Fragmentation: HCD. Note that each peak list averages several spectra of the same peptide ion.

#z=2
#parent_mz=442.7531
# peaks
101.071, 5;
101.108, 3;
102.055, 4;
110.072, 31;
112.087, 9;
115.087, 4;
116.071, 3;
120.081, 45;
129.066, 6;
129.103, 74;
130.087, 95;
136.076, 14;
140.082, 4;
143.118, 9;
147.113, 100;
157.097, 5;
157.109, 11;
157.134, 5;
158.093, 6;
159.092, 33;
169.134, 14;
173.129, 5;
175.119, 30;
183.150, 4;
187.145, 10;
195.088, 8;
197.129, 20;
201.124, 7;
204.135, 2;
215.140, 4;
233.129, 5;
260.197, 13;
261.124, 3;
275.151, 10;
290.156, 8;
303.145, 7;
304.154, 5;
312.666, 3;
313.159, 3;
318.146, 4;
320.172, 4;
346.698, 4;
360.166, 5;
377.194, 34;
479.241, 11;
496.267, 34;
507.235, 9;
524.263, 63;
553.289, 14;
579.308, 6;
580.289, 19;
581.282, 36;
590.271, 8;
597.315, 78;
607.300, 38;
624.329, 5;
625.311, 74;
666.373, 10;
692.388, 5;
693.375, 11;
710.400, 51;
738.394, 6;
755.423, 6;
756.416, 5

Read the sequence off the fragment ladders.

In neutral form, the 2+ precursor at m/z 442.7531 has a mass of 883.492 Da.

Beginning at a proton (1.007), read the b ions from the N-terminus:
b2 320.172: +319.165 = a gap consistent with R + Y
b3 377.194: +57.022 = G
b4 524.263: +147.069 = F
b5 625.311: +101.048 = T
b6 738.394: +113.083 = L/I
Last b ion to MH+ minus water: 128.09 = K

Putting the steps together: [gap 319.165]GFTLK. This is not a full sequence. L stands for leucine or isoleucine, which have the same mass.

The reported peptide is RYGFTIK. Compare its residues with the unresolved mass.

319.165 Da is RY, whose residues add up to 319.164.
The whole peptide comes to 883.492 Da, against 883.492 measured.

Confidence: 98%
Matched peaks:
* 101.108 = K immonium
* 112.087 = R-NH3 immonium
* 120.081 = F immonium
* 129.103 = y1-H2O
* 130.087 = y1-NH3
* 136.076 = Y immonium
* 147.113 = y1
* 187.145 = int TI-CO
* 197.129 = int TI-H2O
* 215.140 = int TI
* 260.197 = y2
* 303.145 = b2-NH3
* 304.154 = b5-H2O^2
* 313.159 = b5^2
* 320.172 = b2
* 360.166 = b3-NH3
* 377.194 = b3
* 496.267 = a4
* 507.235 = b4-NH3
* 524.263 = b4
* 597.315 = a5
* 607.300 = b5-H2O
* 625.311 = b5
* 710.400 = a6
* 738.394 = b6